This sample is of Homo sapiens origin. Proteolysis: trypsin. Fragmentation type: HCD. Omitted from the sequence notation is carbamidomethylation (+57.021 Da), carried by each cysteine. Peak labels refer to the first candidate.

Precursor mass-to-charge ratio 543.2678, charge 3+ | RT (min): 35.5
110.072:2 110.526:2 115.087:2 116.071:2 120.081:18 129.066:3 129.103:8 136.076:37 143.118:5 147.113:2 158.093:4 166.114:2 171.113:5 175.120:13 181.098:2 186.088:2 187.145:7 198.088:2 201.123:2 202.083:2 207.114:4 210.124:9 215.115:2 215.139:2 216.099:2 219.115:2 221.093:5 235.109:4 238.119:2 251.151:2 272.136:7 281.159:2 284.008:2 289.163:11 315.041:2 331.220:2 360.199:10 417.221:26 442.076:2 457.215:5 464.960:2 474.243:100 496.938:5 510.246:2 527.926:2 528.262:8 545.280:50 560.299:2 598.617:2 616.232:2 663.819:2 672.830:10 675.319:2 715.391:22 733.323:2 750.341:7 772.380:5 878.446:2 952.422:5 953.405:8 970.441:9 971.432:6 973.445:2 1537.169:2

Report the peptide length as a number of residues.
Residues: 17.

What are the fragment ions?
immonium F 120.081, internal AG 129.066, immonium Y 136.076, internal GL-CO 143.118, y1-NH3 158.093, internal GL 171.113, y1 175.120, internal AGG 186.088, internal SQ-H2O 198.088, internal SN 202.083, a2 207.114, y2-NH3 215.115, internal SQ 216.099, internal YG 221.093, b2 235.109, y3-NH3 272.136, y3 289.163, y4 360.199, y5 417.221, y6-NH3 457.215, y6 474.243, y7 545.280, y9 715.391, b7-NH3 733.323, b7 750.341, y10 878.446, b9-H2O 952.422, b9-NH3 953.405, b9 970.441

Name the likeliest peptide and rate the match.
FSSQSNVYGLAGGAGGR
ID confidence: 99%

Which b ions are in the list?
b2, b7 and b9.

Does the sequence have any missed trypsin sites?
No, none.

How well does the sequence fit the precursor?
Expected m/z 543.2656; deviation +4.0 ppm.

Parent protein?
KICSTOR complex protein kaptin (KPTN, Q9Y664), residues 22 to 38.